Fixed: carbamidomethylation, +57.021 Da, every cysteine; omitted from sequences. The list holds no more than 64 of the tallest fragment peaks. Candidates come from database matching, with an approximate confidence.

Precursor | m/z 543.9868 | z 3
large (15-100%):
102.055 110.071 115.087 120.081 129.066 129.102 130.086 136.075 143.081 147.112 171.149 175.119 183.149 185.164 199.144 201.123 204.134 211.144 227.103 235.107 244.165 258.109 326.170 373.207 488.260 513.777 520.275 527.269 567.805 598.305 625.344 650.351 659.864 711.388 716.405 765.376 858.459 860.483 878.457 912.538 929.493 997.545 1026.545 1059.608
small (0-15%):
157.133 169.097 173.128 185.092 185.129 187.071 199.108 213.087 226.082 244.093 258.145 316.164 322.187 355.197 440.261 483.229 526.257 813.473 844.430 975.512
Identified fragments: 102.055 [imm(E)] | 110.071 [imm(H)] | 120.081 [imm(F)] | 129.102 [y(1)-H2O] | 130.086 [y(1)-NH3] | 147.112 [y(1)] | 171.149 [a(2)] | 199.144 [b(2)] | 258.145 [y(2)-H2O] | 322.187 [ALH internal] | 355.197 [y(3)-H2O] | 373.207 [y(3)] | 520.275 [y(4)] | 567.805 [y(10)++] | 659.864 [y(12)++] | 716.405 [y(13)++] | 860.483 [y(8)] | 997.545 [y(9)]
Leading candidate: VVIALHHGLAVFPEK
Match confidence: 99%
Mods: none; Chemical formula: C78H124N20O18; Precursor error: -1.0 ppm; Share of listed intensity explained: 41%; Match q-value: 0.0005; Measured neutral mass: 1628.939 Da; Specificity: one end was not made by the enzyme; Residues whose order the peaks leave open: A4-L5, G8-V11, P13-E14

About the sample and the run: Digestion of the proteins employed trypsin. MS/MS acquired on Q Exactive HF-X.